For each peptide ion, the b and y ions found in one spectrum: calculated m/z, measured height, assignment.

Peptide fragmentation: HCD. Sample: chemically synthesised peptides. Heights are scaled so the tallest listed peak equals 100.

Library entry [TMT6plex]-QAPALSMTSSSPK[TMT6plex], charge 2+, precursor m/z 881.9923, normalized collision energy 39
m/z 358.229, intensity 100, assignment b1
m/z 376.276, intensity 22, assignment y1
m/z 429.266, intensity 63, assignment b2
m/z 473.328, intensity 82, assignment y2
m/z 526.319, intensity 6, assignment b3
m/z 560.361, intensity 16, assignment y3
m/z 597.356, intensity 20, assignment b4
m/z 647.393, intensity 13, assignment y4
m/z 710.440, intensity 14, assignment b5
m/z 734.425, intensity 14, assignment y5
m/z 797.472, intensity 12, assignment b6
m/z 835.472, intensity 13, assignment y6
m/z 928.512, intensity 5, assignment b7
m/z 966.513, intensity 7, assignment y7
m/z 1029.560, intensity 2, assignment b8
m/z 1053.545, intensity 11, assignment y8
m/z 1166.629, intensity 3, assignment y9
m/z 1203.624, intensity 3, assignment b10
m/z 1237.666, intensity 2, assignment y10
m/z 1290.656, intensity 3, assignment b11
m/z 1334.719, intensity 10, assignment y11
m/z 1405.756, intensity 4, assignment y12

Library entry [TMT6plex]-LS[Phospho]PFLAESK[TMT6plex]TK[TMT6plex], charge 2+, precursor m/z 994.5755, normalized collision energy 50
m/z 343.254, intensity 100, assignment b1
m/z 376.276, intensity 37, assignment y1
m/z 477.323, intensity 31, assignment y2
m/z 834.581, intensity 5, assignment y3
m/z 921.613, intensity 8, assignment y4
m/z 1050.656, intensity 5, assignment y5
m/z 1121.693, intensity 5, assignment y6

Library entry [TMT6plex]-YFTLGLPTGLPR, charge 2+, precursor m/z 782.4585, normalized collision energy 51
m/z 175.119, intensity 58, assignment y1
m/z 272.172, intensity 51, assignment y2
m/z 385.256, intensity 5, assignment y3
m/z 393.234, intensity 100, assignment b1
m/z 442.277, intensity 10, assignment y4
m/z 540.302, intensity 58, assignment b2
m/z 543.325, intensity 2, assignment y5
m/z 640.378, intensity 16, assignment y6
m/z 641.350, intensity 77, assignment b3
m/z 753.462, intensity 5, assignment y7
m/z 754.434, intensity 29, assignment b4
m/z 810.483, intensity 8, assignment y8
m/z 811.455, intensity 70, assignment b5
m/z 923.567, intensity 4, assignment y9
m/z 924.539, intensity 8, assignment b6
m/z 1024.615, intensity 2, assignment y10

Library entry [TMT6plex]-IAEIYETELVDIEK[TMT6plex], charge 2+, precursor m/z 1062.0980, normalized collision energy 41
m/z 343.254, intensity 50, assignment b1
m/z 376.276, intensity 45, assignment y1
m/z 414.291, intensity 41, assignment b2
m/z 505.318, intensity 22, assignment y2
m/z 543.334, intensity 100, assignment b3
m/z 618.402, intensity 33, assignment y3
m/z 656.418, intensity 36, assignment b4
m/z 733.429, intensity 13, assignment y4
m/z 819.481, intensity 15, assignment b5
m/z 832.498, intensity 7, assignment y5
m/z 945.582, intensity 5, assignment y6
m/z 948.524, intensity 13, assignment b6
m/z 1049.572, intensity 5, assignment b7
m/z 1074.624, intensity 2, assignment y7
m/z 1175.672, intensity 2, assignment y8
m/z 1178.614, intensity 9, assignment b8
m/z 1291.698, intensity 2, assignment b9
m/z 1304.715, intensity 1, assignment y9
m/z 1505.794, intensity 2, assignment b11

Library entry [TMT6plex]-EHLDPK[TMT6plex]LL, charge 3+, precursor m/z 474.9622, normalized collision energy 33
m/z 132.102, intensity 2, assignment y1
m/z 245.186, intensity 5, assignment y2
m/z 248.639, intensity 19, assignment b2^2
m/z 305.182, intensity 6, assignment b3^2
m/z 350.252, intensity 7, assignment y4^2
m/z 359.213, intensity 18, assignment b1
m/z 362.695, intensity 100, assignment b4^2
m/z 411.221, intensity 4, assignment b5^2
m/z 496.272, intensity 73, assignment b2
m/z 589.850, intensity 8, assignment b6^2
m/z 602.444, intensity 8, assignment y3
m/z 609.356, intensity 5, assignment b3
m/z 699.497, intensity 42, assignment y4
m/z 724.383, intensity 19, assignment b4
m/z 814.524, intensity 5, assignment y5

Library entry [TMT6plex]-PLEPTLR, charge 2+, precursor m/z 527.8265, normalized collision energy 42
m/z 175.119, intensity 100, assignment y1
m/z 288.203, intensity 9, assignment y2
m/z 327.223, intensity 3, assignment b1
m/z 389.251, intensity 1, assignment y3
m/z 440.307, intensity 28, assignment b2
m/z 486.303, intensity 66, assignment y4
m/z 569.350, intensity 60, assignment b3
m/z 615.346, intensity 4, assignment y5
m/z 666.402, intensity 4, assignment b4
m/z 728.430, intensity 4, assignment y6
m/z 767.450, intensity 13, assignment b5

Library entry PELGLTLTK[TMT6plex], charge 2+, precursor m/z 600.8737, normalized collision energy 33
m/z 227.103, intensity 78, assignment b2
m/z 340.187, intensity 22, assignment b3
m/z 376.276, intensity 37, assignment y1
m/z 397.208, intensity 20, assignment b4
m/z 477.323, intensity 61, assignment y2
m/z 510.292, intensity 4, assignment b5
m/z 590.407, intensity 54, assignment y3
m/z 691.455, intensity 100, assignment y4
m/z 804.539, intensity 14, assignment y5
m/z 861.561, intensity 54, assignment y6
m/z 974.645, intensity 35, assignment y7

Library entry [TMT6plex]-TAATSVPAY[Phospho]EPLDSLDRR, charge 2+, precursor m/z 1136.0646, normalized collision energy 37
m/z 175.119, intensity 68, assignment y1
m/z 331.218, intensity 94, assignment b1
m/z 402.255, intensity 43, assignment b2
m/z 446.247, intensity 2, assignment y3
m/z 473.292, intensity 47, assignment b3
m/z 574.340, intensity 49, assignment b4
m/z 646.363, intensity 35, assignment y5
m/z 661.372, intensity 100, assignment b5
m/z 756.348, intensity 5, assignment y12^2
m/z 760.440, intensity 78, assignment b6
m/z 857.493, intensity 3, assignment b7
m/z 874.474, intensity 2, assignment y7
m/z 928.530, intensity 8, assignment b8
m/z 971.527, intensity 10, assignment y8
m/z 1049.009, intensity 6, assignment b17^2
m/z 1300.602, intensity 6, assignment b10
m/z 1397.655, intensity 4, assignment b11
m/z 1511.689, intensity 14, assignment y12
m/z 1625.766, intensity 5, assignment b13

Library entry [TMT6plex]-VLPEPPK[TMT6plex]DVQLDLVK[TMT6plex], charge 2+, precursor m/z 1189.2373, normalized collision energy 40
m/z 329.239, intensity 100, assignment b1
m/z 376.276, intensity 42, assignment y1
m/z 442.323, intensity 63, assignment b2
m/z 475.344, intensity 13, assignment y2
m/z 539.375, intensity 4, assignment b3
m/z 588.428, intensity 29, assignment y3
m/z 667.908, intensity 3, assignment b8^2
m/z 668.418, intensity 27, assignment b4
m/z 703.455, intensity 8, assignment y4
m/z 765.471, intensity 3, assignment b5
m/z 781.471, intensity 2, assignment b10^2
m/z 807.006, intensity 7, assignment y10^2
m/z 816.539, intensity 7, assignment y5
m/z 855.532, intensity 28, assignment y11^2
m/z 895.527, intensity 12, assignment b12^2
m/z 920.053, intensity 2, assignment y12^2
m/z 944.598, intensity 6, assignment y6
m/z 968.580, intensity 2, assignment y13^2
m/z 1043.666, intensity 10, assignment y7
m/z 1158.693, intensity 4, assignment y8
m/z 1334.808, intensity 8, assignment b8
m/z 1613.004, intensity 3, assignment y10
m/z 1710.057, intensity 6, assignment y11

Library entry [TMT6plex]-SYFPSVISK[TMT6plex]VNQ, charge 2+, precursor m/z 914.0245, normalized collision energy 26
m/z 317.202, intensity 17, assignment b1
m/z 480.266, intensity 39, assignment b2
m/z 600.861, intensity 3, assignment y9^2
m/z 627.334, intensity 100, assignment b3
m/z 717.446, intensity 7, assignment y4
m/z 724.387, intensity 3, assignment b4
m/z 734.434, intensity 25, assignment b9^2
m/z 783.968, intensity 56, assignment b10^2
m/z 804.478, intensity 27, assignment y5
m/z 811.419, intensity 6, assignment b5
m/z 840.990, intensity 58, assignment b11^2
m/z 910.487, intensity 22, assignment b6
m/z 917.562, intensity 23, assignment y6
m/z 1016.630, intensity 3, assignment y7
m/z 1023.571, intensity 19, assignment b7
m/z 1103.662, intensity 8, assignment y8
m/z 1110.603, intensity 6, assignment b8
m/z 1200.715, intensity 98, assignment y9
m/z 1347.783, intensity 25, assignment y10

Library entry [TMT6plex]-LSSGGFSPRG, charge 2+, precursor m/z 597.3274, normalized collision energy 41
m/z 232.140, intensity 3, assignment y2
m/z 329.193, intensity 30, assignment y3
m/z 343.254, intensity 35, assignment b1
m/z 416.225, intensity 10, assignment y4
m/z 430.286, intensity 20, assignment b2
m/z 517.318, intensity 12, assignment b3
m/z 559.811, intensity 6, assignment b9^2
m/z 563.294, intensity 4, assignment y5
m/z 574.340, intensity 23, assignment b4
m/z 620.315, intensity 7, assignment y6
m/z 631.361, intensity 100, assignment b5
m/z 677.337, intensity 14, assignment y7
m/z 764.369, intensity 23, assignment y8
m/z 778.430, intensity 59, assignment b6
m/z 851.401, intensity 65, assignment y9
m/z 865.462, intensity 32, assignment b7

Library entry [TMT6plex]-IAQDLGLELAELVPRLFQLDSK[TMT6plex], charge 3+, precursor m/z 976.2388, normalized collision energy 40
m/z 343.254, intensity 77, assignment b1
m/z 376.276, intensity 42, assignment y1
m/z 414.291, intensity 42, assignment b2
m/z 463.308, intensity 92, assignment y2
m/z 542.350, intensity 24, assignment b3
m/z 578.335, intensity 17, assignment y3
m/z 657.377, intensity 100, assignment b4
m/z 666.896, intensity 16, assignment y9^2
m/z 691.419, intensity 14, assignment y4
m/z 716.430, intensity 7, assignment y10^2
m/z 770.461, intensity 26, assignment b5
m/z 772.972, intensity 18, assignment y11^2
m/z 819.477, intensity 12, assignment y5
m/z 827.482, intensity 60, assignment b6
m/z 837.493, intensity 4, assignment y12^2
m/z 873.012, intensity 3, assignment y13^2
m/z 924.543, intensity 3, assignment b15^2
m/z 929.554, intensity 15, assignment y14^2
m/z 940.567, intensity 24, assignment b7
m/z 966.546, intensity 15, assignment y6
m/z 994.075, intensity 6, assignment y15^2
m/z 1050.617, intensity 2, assignment y16^2
m/z 1054.620, intensity 4, assignment b17^2
m/z 1069.609, intensity 49, assignment b8
m/z 1079.128, intensity 12, assignment y17^2
m/z 1079.630, intensity 20, assignment y7
m/z 1135.670, intensity 20, assignment y18^2
m/z 1182.693, intensity 14, assignment b9
m/z 1193.183, intensity 6, assignment y19^2
m/z 1232.704, intensity 13, assignment b20^2
m/z 1253.730, intensity 10, assignment b10
m/z 1292.731, intensity 11, assignment y21^2
m/z 1332.784, intensity 17, assignment y9
m/z 1382.773, intensity 16, assignment b11
m/z 1495.857, intensity 4, assignment b12
m/z 1544.936, intensity 4, assignment y11
m/z 1594.925, intensity 4, assignment b13
m/z 1673.979, intensity 3, assignment y12
m/z 1745.016, intensity 5, assignment y13